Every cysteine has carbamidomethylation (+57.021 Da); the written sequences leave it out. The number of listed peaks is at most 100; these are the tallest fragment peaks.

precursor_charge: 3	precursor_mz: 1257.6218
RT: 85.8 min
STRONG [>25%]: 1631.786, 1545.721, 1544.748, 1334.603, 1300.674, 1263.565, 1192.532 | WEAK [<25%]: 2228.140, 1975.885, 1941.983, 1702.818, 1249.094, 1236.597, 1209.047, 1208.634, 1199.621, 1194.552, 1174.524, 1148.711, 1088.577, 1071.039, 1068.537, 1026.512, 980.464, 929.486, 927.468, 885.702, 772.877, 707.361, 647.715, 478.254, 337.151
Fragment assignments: {"478.25": "y4", "707.36": "y7", "980.46": "y10", "1192.53": "y12", "1263.57": "y13", "1334.60": "y14", "1544.75": "y16", "772.88": "y16++", "1631.79": "y17", "1702.82": "y18", "929.49": "b9", "1199.62": "b12", "1300.67": "b13", "927.47": "b19++", "1174.52": "y12-H2O", "1026.51": "b21-NH3++"}
Suggested sequence: TLDKVSLGDAAQTPSALQGSQASPLAAPDASDSAATTEK - 0.90
Modifications: none
Elemental formula: C157H260N44O63
Calculated monoisotopic mass: 3769.8494 Da
Matched intensity: 67%
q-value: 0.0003

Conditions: The sample was sourced from Cricetulus griseus. The sample: strain: CHO-K1 (monoclonal antibody producing); material: cells; medium: SFM-II; treatment: temperature shift to 31 °C. The protease here was trypsin. Spectra were recorded on Orbitrap Eclipse using HCD fragmentation.